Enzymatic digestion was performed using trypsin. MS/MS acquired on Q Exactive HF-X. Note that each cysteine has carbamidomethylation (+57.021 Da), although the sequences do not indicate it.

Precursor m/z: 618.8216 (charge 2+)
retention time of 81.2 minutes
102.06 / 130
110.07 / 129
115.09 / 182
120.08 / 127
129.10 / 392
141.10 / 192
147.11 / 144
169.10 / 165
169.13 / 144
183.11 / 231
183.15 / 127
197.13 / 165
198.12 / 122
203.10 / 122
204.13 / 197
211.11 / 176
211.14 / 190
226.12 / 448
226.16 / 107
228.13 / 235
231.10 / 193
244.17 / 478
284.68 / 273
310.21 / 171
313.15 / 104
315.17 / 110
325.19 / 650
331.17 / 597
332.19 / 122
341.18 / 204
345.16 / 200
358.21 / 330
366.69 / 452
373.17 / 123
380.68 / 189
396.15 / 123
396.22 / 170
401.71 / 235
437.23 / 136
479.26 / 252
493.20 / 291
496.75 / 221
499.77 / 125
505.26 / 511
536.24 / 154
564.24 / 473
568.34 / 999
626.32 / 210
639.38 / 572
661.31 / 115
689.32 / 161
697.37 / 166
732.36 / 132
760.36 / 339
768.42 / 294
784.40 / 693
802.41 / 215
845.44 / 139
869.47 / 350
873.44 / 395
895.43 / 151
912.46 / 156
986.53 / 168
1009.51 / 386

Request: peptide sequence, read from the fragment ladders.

A neutral mass of 1235.629 Da follows from the precursor at m/z 618.8216 with charge 2+.

Beginning at water plus a proton (19.018), read the y ions from the C-terminus:
y1 147.11: +128.09 = K
y2 204.13: +57.02 = G
y3 332.19: +128.06 = Q
y4 479.26: +147.07 = F
y5 626.32: +147.06 = F
y6 697.37: +71.05 = A
y7 784.40: +87.03 = S
y8 912.46: +128.06 = Q
y9 1009.51: +97.05 = P
Subtract the last y ion from the whole peptide (MH+): 227.13 = a gap that fits A + R, or L/I + N, or Q + V (order open)

Reading the b ions from the N-terminus, with a proton (1.007) as the start:
b2 228.13: +227.12 = a gap that fits A + R, or L/I + N, or Q + V (order open)
b3 325.19: +97.06 = P

That gives [gap 227.12]PQSAFFQGK; these steps do not settle the rest.

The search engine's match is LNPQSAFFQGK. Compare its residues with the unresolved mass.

227.12: LN, 227.127 by calculation
Its calculated mass is 1235.630 Da, and the precursor gives 1235.629.

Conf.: near certain, 99%
Fragment annotation: 147.11 (y1+ +K), 204.13 (y2+ +G), 332.19 (y3+ +Q), 479.26 (y4+ +F), 626.32 (y5+ +F), 697.37 (y6+ +A), 784.40 (y7+ +S), 912.46 (y8+ +Q), 1009.51 (y9+ +P), 505.26 (y9++), 228.13 (b2+ +LN), 325.19 (b3+ +P), 129.10 (y1-H2O+), 315.17 (y3-NH3+), 895.43 (y8-NH3+), 496.75 (y9-NH3++), 211.11 (b2-NH3+), 313.15 (internal-PQS), 120.08 (imm. F)